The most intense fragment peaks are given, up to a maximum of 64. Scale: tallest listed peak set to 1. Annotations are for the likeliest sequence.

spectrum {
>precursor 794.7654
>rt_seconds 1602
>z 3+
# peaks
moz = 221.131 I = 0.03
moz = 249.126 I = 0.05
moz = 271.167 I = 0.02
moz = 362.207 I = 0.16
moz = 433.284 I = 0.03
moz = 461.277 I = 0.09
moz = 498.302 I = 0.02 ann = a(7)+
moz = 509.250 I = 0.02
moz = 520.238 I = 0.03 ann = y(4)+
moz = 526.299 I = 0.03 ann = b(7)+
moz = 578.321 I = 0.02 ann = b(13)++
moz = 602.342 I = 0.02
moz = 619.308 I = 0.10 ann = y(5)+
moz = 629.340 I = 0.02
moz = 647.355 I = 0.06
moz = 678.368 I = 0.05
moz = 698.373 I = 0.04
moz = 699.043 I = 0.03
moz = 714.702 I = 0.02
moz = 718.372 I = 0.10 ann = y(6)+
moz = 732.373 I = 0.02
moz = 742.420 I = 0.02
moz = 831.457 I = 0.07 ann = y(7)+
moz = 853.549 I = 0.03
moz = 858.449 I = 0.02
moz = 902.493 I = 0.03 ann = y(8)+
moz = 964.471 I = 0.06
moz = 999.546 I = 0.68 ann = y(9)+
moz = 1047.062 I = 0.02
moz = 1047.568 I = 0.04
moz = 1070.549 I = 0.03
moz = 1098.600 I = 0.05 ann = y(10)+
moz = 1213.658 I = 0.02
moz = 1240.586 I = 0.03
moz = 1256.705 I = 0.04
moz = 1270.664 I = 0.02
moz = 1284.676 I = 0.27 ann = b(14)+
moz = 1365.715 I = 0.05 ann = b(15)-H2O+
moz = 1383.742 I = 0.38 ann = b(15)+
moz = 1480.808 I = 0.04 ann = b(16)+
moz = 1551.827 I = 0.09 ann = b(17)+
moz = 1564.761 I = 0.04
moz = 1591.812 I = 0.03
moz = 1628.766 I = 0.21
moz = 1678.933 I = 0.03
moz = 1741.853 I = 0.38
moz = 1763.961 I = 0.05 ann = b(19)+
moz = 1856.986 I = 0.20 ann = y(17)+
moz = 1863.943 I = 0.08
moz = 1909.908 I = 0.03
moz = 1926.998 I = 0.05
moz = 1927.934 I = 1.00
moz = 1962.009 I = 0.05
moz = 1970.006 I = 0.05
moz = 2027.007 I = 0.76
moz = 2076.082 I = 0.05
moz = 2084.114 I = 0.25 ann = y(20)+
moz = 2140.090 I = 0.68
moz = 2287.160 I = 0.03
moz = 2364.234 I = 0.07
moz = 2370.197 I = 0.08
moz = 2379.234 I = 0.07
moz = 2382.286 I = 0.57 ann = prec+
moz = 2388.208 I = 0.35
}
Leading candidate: AGGLGGLGTRPAFEVPAIVVEDTR, fairly high
Mods: none; Calculated mass: 2381.2703 Da; Mass error: +1.7 ppm; Backbone bonds with an ion: 10 of 23; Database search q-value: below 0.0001; Protein match: Probable G-protein coupled receptor 162 (Gpr162, Q3UN16); Position in protein: 227-250; Species: Mus musculus; Measured neutral mass: 2381.274 Da; Order not shown by the fragments: A1-L4, G5-L7, G8-F13, E21-R24

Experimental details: The biological source of the sample is Mus musculus. Sample details: extract: BONCAT-labelled protein enrichment (DBCO beads). Digestion was done with trypsin. Spectra from timsTOF Pro.